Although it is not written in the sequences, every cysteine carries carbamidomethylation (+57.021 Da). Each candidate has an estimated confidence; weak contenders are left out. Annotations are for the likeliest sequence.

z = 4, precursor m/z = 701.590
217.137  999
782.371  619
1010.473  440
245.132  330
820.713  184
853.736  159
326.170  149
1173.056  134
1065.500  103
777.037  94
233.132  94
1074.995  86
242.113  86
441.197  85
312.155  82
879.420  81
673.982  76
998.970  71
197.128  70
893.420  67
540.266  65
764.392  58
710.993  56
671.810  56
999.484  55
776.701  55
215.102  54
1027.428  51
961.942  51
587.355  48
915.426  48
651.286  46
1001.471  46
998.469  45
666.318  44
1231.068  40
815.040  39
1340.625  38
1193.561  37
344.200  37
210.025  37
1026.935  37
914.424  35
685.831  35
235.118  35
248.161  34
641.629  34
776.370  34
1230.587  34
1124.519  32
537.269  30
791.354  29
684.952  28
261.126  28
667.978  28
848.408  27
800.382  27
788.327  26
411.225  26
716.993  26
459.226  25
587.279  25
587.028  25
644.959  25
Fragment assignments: 217.14 is a2, 782.37 is y19+++, 1010.47 is y16++, 245.13 is b2, 820.71 is y20+++, 853.74 is y21+++, 326.17 is internal PVE, 1173.06 is y19++, 1065.50 is y8, 1075.00 is y17++, 441.20 is internal DPVE, 312.16 is internal VDP, 879.42 is y7, 673.98 is y16+++, 197.13 is internal PV, 893.42 is y14++, 764.39 is y6, 215.10 is internal VD, 961.94 is y15++, 1001.47 is y16-H2O++, 1340.63 is y10, 1193.56 is y9, 344.20 is b3, 235.12 is internal PH, 248.16 is y2, 641.63 is y15+++, 1124.52 is y18++, 537.27 is y4, 800.38 is y12++, 411.23 is internal VDPV, 716.99 is y17+++, 459.23 is b4
Assignment: MIVDPVEPHGEMKFQWDLNAW[+31.9898]TK
ID confidence: 85%
Could also be: n/a
Mods: dioxidation on W21
Calculated mass: 2802.3146 Da
Explained intensity: 75%
Bond coverage: 16 of 22
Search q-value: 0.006
Observed mass: 2802.331 Da
Order not fixed by the main ion series: M1-I2, G10-E11, M12-K13, L18-N19, A20-W21, T22-K23

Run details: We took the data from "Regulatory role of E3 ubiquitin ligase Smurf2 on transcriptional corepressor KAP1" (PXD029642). The sample was sourced from Homo sapiens. Sample conditions: strain: HEK293T; material: cells; genotype: FLAG-KAP1 overexpression. Protein cleavage by trypsin. Instrument: Q Exactive, HCD.